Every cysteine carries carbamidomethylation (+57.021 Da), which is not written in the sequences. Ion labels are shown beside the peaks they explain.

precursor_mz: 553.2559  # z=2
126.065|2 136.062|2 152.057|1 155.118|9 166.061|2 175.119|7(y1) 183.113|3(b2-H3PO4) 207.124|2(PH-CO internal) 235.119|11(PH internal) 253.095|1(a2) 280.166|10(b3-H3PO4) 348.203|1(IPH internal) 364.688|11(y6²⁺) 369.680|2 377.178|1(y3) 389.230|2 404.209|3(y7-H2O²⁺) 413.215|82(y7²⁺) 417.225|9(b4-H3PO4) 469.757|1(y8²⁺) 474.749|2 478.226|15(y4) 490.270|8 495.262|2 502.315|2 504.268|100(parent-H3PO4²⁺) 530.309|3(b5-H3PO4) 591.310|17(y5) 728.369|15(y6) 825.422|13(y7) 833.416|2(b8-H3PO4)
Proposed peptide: S[Phospho]IPHITSDR
Reliability: confident, 99%
Modifications: phosphorylation on S1
Chemical formula: C43H73N14O18P
Calculated monoisotopic mass: 1104.4965 Da
Error: +0.7 ppm
Share of listed intensity explained: 90%
Cleavages seen: 7 of 8
From protein: Dihydropyrimidinase-related protein 1 (CRMP1, Q14194)
Position in protein: 8-16
Organism: Homo sapiens

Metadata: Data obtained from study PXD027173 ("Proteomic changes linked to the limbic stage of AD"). Material from Homo sapiens was analysed. The sample: material: brain tissue, entorhinal cortex; clinical group: Alzheimer's disease (Braak stage III-IV); extract: Fe(III)-IMAC phosphopeptide enrichment. Protease used: trypsin. Instrument: Q Exactive HF, HCD.